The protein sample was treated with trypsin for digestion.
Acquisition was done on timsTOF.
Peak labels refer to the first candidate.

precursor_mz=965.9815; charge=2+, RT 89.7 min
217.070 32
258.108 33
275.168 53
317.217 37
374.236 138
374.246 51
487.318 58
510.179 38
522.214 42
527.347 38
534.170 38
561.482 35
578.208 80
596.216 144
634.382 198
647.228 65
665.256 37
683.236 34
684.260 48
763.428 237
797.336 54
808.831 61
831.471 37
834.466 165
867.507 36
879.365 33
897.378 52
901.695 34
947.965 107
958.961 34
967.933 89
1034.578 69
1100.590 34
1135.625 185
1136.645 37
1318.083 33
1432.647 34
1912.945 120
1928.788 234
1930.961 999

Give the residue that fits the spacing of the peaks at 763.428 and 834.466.
Observed difference: 71.038. Matching residue: alanine (A). Residue mass: 71.037.

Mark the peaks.
275.168: y2
374.236: y3
487.318: y4
578.208: b5-H2O
596.216: b5
634.382: y5
683.236: b6
763.428: y6
834.466: y7
879.365: b8-H2O
897.378: b8
1034.578: y9
1135.625: y10

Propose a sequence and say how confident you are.
YSTDESITSLAEFIVQK
How sure: confident, 99%
Other contenders: none

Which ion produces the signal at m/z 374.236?
You are looking at y3 at m/z 374.236, which corresponds to the last 3 residues (VQK), charge 1+.